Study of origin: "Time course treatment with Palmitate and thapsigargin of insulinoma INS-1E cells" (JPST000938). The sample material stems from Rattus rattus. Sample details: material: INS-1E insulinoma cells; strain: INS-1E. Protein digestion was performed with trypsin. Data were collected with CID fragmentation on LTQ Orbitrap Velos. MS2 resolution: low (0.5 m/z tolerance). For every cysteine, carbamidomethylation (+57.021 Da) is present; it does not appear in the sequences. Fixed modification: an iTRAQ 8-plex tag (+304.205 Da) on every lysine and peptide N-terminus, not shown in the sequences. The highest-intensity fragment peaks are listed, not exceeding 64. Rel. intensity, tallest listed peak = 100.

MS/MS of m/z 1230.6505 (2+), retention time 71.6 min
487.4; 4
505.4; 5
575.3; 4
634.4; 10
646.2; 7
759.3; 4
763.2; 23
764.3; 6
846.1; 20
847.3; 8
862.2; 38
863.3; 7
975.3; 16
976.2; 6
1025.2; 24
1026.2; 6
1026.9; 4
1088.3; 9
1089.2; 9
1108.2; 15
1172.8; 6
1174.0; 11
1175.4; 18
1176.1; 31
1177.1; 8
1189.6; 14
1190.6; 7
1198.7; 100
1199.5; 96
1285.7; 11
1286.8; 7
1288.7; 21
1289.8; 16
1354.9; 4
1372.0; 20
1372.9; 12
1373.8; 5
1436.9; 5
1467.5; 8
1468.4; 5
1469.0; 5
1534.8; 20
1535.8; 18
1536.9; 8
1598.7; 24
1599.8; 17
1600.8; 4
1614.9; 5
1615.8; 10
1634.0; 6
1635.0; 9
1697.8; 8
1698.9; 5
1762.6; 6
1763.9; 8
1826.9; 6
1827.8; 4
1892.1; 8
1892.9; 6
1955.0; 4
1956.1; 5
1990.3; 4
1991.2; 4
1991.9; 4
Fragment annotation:
505.4,b2+
575.3,y5+
634.4,b3+
646.2,y6+
759.3,y7+
763.2,b4+
764.3,b4+ iso1
846.1,y8+
847.3,y8+ iso1
862.2,b5+
863.3,b5+ iso1
975.3,y9+
976.2,y9+ iso1
1025.2,b6+
1026.2,b6+ iso1
1088.3,y10+
1175.4,y11+
1285.7,b8+
1286.8,b8+ iso1
1288.7,y12+
1289.8,y12+ iso1
1467.5,b10-H2O+
1468.4,b10-H2O+ iso1
1598.7,y14+
1599.8,y14+ iso1
1614.9,b11+
1697.8,y15+
1698.9,y15+ iso1
1826.9,y16+
1827.8,y16+ iso1
Potential peptides:
* TVEEVYM[Oxidation]LSIESLAEVTAR, 90%
Modifications: oxidation on M7; Chemical formula: C100[13C]7H178N25[15N]O37S; Calculated mass: 2459.2772 Da; Intensity explained: 42%; Neutral mass: 2459.286 Da; Residues the ladder does not order: T1-V2, E15-R19